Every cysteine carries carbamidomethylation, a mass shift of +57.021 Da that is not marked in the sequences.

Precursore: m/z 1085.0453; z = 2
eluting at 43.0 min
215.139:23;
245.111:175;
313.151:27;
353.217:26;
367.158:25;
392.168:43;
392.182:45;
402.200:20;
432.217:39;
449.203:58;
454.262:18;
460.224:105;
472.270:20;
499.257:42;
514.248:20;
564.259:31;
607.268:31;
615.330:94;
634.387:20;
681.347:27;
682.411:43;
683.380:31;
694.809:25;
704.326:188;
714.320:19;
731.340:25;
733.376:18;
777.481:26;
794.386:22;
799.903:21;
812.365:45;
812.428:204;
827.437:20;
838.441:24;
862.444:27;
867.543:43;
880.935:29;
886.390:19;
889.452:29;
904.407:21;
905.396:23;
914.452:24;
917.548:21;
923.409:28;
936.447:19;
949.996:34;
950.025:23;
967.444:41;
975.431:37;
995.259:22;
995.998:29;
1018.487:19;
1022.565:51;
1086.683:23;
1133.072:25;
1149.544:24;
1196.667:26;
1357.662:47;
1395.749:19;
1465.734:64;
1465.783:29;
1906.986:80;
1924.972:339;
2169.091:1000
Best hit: RQDVALEPITAAEAPSAGFPE [99%]
Monoisotopic mass: 2168.0750 Da
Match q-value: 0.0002
Protein match: 16S rRNA m5C methyltransferase RsmB (rsmB, A0A0H3C582)
Species: Caulobacter vibrioides
Precursor neutral mass: 2168.076 Da
Explained peaks: y(2) (245.111); y(3) (392.182); y(4) (449.203); y(6) (607.268); y(7) (704.326); y(9) (904.407); y(10) (975.431); y(14) (1357.662); b(4) (499.257); b(6) (683.380); b(7) (812.428); b(9) (1022.565); b(14) (1465.783); b(14)^2 (733.376); b(18)^2 (889.452); b(19) (1924.972); y(9)-H2O (886.390); b(18)-NH3^2 (880.935); b(19)-H2O (1906.986); p (2169.091); int PSAG (313.151)

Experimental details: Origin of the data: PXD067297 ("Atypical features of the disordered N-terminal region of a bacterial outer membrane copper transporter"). In terms of species, the sample is from Caulobacter vibrioides NA1000. Recorded for this sample: strain: NA1000; medium: PYE. The protein sample was treated with trypsin for digestion. Instrument for these spectra: timsTOF Pro.